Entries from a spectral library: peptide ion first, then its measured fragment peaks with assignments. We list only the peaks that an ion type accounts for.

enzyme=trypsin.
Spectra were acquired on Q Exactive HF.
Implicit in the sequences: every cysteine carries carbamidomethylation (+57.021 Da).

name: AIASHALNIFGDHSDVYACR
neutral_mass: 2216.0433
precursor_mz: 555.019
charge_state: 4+
data:
  - [157.134, 100.0, "a2"]
  - [159.076, 32.8, "int AS"]
  - [175.119, 39.0, "y1"]
  - [185.128, 33.4, "b2"]
  - [200.139, 18.0, "int LN-CO"]
  - [209.103, 19.7, "int HA"]
  - [225.097, 29.3, "int SH"]
  - [228.134, 33.3, "int LN"]
  - [278.124, 15.5, "int ASH-H2O"]
  - [296.134, 37.4, "int ASH"]
  - [367.172, 21.9, "int ASHA"]
  - [406.186, 30.7, "y3"]
  - [480.258, 30.8, "b5"]
  - [495.217, 17.4, "y8-H2O^2"]
  - [504.218, 33.3, "y8^2"]
  - [551.289, 17.9, "b6"]
  - [569.249, 42.6, "y4"]
  - [581.239, 17.8, "y10-H2O^2"]
  - [590.247, 30.0, "y10^2"]
  - [625.627, 30.3, "y16^3"]
  - [654.768, 20.5, "y11-H2O^2"]
  - [663.778, 64.5, "y11^2"]
  - [668.318, 41.2, "y5"]
  - [720.323, 17.8, "y12^2"]
  - [777.336, 15.2, "y13^2"]
  - [778.419, 34.6, "b8"]
  - [783.343, 50.9, "y6"]
  - [833.881, 27.3, "y14^2"]
  - [860.402, 9.0, "y15-H2O^2"]
  - [869.402, 31.5, "y15^2"]
  - [870.378, 93.4, "y7"]
  - [1007.435, 19.3, "y8"]
  - [1179.477, 28.3, "y10"]
  - [1326.548, 20.6, "y11"]
Probability correct: 0.99

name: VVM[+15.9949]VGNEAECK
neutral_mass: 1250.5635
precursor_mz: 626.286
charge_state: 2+
data:
  - [129.102, 73.9, "y1-H2O"]
  - [147.113, 35.5, "y1"]
  - [171.149, 100.0, "a2"]
  - [199.144, 30.5, "b2"]
  - [290.116, 8.1, "y2-NH3"]
  - [307.143, 34.6, "y2"]
  - [346.179, 50.1, "b3"]
  - [372.154, 7.4, "int GNEA"]
  - [418.176, 9.2, "y3-H2O"]
  - [507.221, 17.2, "y4"]
  - [807.329, 54.0, "y7"]
  - [906.392, 44.9, "y8"]
  - [989.430, 17.5, "y9-CH4SO"]
  - [1053.427, 15.7, "y9"]
Probability correct: 0.90

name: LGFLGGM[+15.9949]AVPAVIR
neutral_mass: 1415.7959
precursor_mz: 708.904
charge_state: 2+
data:
  - [104.053, 11.4, "imm. M"]
  - [120.081, 100.0, "imm. F"]
  - [143.118, 9.9, "a2"]
  - [169.134, 4.1, "int VP-CO"]
  - [171.113, 20.4, "b2"]
  - [175.119, 22.7, "y1"]
  - [197.127, 7.9, "int VP"]
  - [205.099, 5.4, "int GF"]
  - [228.134, 9.2, "int LGG"]
  - [233.165, 13.4, "int FL-CO"]
  - [261.159, 4.0, "int FL"]
  - [288.204, 3.4, "y2"]
  - [318.181, 47.6, "b3"]
  - [555.361, 66.4, "y5"]
  - [654.432, 13.8, "y6"]
  - [725.471, 25.3, "y7"]
  - [865.523, 14.8, "y9-CH4SO"]
  - [922.546, 62.9, "y10-CH4SO"]
  - [929.528, 16.2, "y9"]
  - [986.546, 47.9, "y10"]
Probability correct: 0.99

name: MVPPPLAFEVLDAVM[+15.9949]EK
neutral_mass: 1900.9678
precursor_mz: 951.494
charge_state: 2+
data:
  - [147.113, 5.0, "y1"]
  - [167.118, 4.4, "int PP-CO"]
  - [183.149, 8.6, "int PL-CO"]
  - [195.113, 9.2, "int PP"]
  - [203.121, 16.4, "a2"]
  - [211.143, 4.1, "int PL"]
  - [231.117, 10.2, "b2"]
  - [258.145, 9.9, "y2-H2O"]
  - [276.157, 4.0, "y2"]
  - [282.181, 5.2, "int PLA"]
  - [348.154, 3.4, "int AFE"]
  - [359.194, 4.1, "y3-CH4SO"]
  - [379.233, 8.9, "int PPLA"]
  - [405.251, 4.4, "int PPPL"]
  - [423.192, 13.5, "y3"]
  - [476.288, 12.7, "int PPPLA"]
  - [529.296, 7.9, "y5-CH4SO"]
  - [593.296, 18.9, "y5"]
  - [623.352, 3.9, "int PPPLAF"]
  - [707.379, 4.1, "y13-CH4SO^2"]
  - [708.325, 13.1, "y6"]
  - [739.382, 11.8, "y13^2"]
  - [755.911, 51.3, "y14-CH4SO^2"]
  - [778.902, 3.3, "y14-H2O^2"]
  - [779.393, 3.2, "y14-NH3^2"]
  - [787.909, 100.0, "y14^2"]
  - [804.439, 45.4, "y15-CH4SO^2"]
  - [821.406, 5.1, "y7"]
  - [836.436, 99.8, "y15^2"]
  - [920.461, 8.2, "y8"]
  - [982.520, 9.0, "b9"]
  - [985.512, 3.6, "y9-CH4SO"]
  - [1049.511, 8.7, "y9"]
  - [1132.592, 4.7, "y10-CH4SO"]
  - [1196.575, 13.3, "y10"]
  - [1203.624, 7.8, "y11-CH4SO"]
  - [1267.606, 9.7, "y11"]
  - [1477.759, 19.5, "y13"]
  - [1574.791, 12.0, "y14"]
  - [1607.863, 3.9, "y15-CH4SO"]
  - [1671.863, 3.1, "y15"]
Probability correct: 0.99